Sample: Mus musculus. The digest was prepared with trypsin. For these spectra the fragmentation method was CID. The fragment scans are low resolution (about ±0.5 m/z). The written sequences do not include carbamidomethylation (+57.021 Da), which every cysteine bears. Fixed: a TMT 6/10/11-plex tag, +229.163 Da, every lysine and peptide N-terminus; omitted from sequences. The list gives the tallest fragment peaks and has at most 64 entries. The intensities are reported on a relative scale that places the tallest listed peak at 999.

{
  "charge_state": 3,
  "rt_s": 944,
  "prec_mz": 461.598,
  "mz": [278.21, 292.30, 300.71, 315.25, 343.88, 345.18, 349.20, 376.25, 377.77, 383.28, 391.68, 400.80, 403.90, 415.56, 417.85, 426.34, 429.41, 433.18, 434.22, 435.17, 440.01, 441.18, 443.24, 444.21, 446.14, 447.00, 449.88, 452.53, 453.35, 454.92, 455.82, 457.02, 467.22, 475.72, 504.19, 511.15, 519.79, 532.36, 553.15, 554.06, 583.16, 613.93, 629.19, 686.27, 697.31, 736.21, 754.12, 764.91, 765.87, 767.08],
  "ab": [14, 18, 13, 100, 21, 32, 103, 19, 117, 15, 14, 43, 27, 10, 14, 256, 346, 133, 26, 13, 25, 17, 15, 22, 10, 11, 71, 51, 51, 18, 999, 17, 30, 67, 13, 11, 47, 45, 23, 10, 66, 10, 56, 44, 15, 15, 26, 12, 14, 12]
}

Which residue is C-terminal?
Lysine, i.e. K.

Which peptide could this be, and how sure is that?
#1 DTHNGPVGK	0.99

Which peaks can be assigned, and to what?
precursor-H2O+++ at 455.82, b6++ at 426.34, y2+ at 433.18, b5++ at 377.77, b4++ at 349.20, y4++ at 315.25, b7++ at 475.72, b3+ at 583.16, y4+ at 629.19, y8++ at 519.79, y3+ at 532.36, y5+ at 686.27, y6++ at 400.80, b1+ at 345.18, y2+ isotope at 434.22, b5+ at 754.12, y5++ at 343.88